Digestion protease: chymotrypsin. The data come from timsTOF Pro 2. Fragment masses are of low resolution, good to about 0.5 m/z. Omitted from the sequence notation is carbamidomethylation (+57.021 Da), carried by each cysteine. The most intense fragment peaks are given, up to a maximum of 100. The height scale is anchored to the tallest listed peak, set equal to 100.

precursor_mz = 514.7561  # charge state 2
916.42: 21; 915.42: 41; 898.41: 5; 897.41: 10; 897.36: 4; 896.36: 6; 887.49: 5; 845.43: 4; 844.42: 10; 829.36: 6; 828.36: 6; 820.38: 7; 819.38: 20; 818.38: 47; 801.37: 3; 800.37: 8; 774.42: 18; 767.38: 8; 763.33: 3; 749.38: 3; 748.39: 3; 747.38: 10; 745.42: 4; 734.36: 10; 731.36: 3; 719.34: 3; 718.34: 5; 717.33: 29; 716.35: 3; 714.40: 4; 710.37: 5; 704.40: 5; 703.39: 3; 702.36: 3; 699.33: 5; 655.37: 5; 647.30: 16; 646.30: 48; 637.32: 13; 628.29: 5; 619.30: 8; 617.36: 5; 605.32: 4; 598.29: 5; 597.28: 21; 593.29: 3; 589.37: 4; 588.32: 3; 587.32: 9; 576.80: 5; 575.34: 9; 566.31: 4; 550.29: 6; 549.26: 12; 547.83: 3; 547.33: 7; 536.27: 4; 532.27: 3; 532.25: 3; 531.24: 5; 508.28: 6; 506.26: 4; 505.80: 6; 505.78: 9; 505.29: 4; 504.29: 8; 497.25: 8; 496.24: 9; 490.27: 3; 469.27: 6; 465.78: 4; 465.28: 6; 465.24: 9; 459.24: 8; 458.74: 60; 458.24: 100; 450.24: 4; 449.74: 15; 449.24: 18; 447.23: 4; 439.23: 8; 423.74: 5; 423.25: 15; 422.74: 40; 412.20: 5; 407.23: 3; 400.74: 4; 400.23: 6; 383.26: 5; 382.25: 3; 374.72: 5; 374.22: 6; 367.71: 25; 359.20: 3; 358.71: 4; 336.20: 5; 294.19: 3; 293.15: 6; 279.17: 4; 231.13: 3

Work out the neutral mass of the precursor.
1027.498 Da = 2 × (m/z − 1.00728).

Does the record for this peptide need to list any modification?
None.

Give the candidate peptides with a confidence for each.
IPTAPHTEY 99%

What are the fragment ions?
[(293.15, "y2-H2O"), (383.26, "b4"), (412.20, "y3"), (449.24, "y8-H2O 2+"), (458.24, "y8 2+"), (505.78, "precursor-H2O 2+"), (531.24, "y4-H2O"), (549.26, "y4"), (617.36, "b6"), (628.29, "y5-H2O"), (646.30, "y5"), (647.30, "y5 M+1"), (699.33, "y6-H2O"), (717.33, "y6"), (800.37, "y7-H2O"), (801.37, "y7-H2O M+1"), (818.38, "y7"), (819.38, "y7 M+1"), (897.41, "y8-H2O"), (898.41, "y8-H2O M+1"), (915.42, "y8"), (916.42, "y8 M+1")]

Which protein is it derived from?
Microtubule-associated protein 6 (MAP6, Q96JE9), residues 800 to 808.

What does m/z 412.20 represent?
Peak m/z 412.20 -> y3: the last 3 residues (TEY), charge 1+.

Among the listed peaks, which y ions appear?
y3, y4, y5, y6, y7 and y8.

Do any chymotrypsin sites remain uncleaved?
No missed cleavages.